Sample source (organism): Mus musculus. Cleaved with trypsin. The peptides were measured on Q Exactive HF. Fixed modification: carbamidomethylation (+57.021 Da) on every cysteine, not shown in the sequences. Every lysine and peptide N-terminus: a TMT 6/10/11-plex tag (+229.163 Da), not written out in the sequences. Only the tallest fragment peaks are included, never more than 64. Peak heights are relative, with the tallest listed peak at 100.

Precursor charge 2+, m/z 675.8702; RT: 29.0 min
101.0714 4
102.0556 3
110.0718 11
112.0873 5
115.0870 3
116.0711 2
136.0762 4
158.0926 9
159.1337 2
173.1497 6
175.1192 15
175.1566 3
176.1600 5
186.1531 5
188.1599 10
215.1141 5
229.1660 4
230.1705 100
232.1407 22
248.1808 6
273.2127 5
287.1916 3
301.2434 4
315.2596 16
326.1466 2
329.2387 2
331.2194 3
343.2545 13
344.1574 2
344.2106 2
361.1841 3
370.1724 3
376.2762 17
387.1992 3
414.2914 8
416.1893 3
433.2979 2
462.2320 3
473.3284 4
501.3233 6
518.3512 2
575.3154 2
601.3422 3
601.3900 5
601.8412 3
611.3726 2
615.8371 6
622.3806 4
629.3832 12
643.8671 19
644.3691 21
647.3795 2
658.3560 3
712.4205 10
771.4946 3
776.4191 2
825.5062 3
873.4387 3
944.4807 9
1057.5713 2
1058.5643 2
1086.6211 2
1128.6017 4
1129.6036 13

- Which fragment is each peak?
  * 101.0714 = Imm-Q
* 102.0556 = Imm-E
* 112.0873 = Imm-R-NH3
* 158.0926 = y1-NH3
* 175.1192 = y1
* 215.1141 = y2-NH3
* 230.1705 = whole tag
* 232.1407 = y2
* 315.2596 = a1
* 343.2545 = b1
* 344.1574 = y3-NH3
* 361.1841 = y3
* 414.2914 = b2
* 462.2320 = y4
* 473.3284 = a3
* 501.3233 = b3
* 575.3154 = y5
* 601.3900 = a4
* 611.3726 = b4-H2O
* 629.3832 = b4
* 643.8671 = prec-CH4SO^2+
* 644.3691 = prec-CH4SO^2+ isotope
* 658.3560 = y6-CH4SO
* 712.4205 = b5-CH4SO
* 776.4191 = b5
* 825.5062 = b6-CH4SO
* 873.4387 = y8-CH4SO
* 944.4807 = y9-CH4SO

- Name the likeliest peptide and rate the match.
  IASQM(+15.99)ITEGR (prob. 0.99)

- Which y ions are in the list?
  y1, y2, y3, y4 and y5.

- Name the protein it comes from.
  COP9 signalosome complex subunit 4 (Cops4, O88544), residues 338 to 347.

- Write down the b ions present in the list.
  b1, b2, b3, b4 and b5.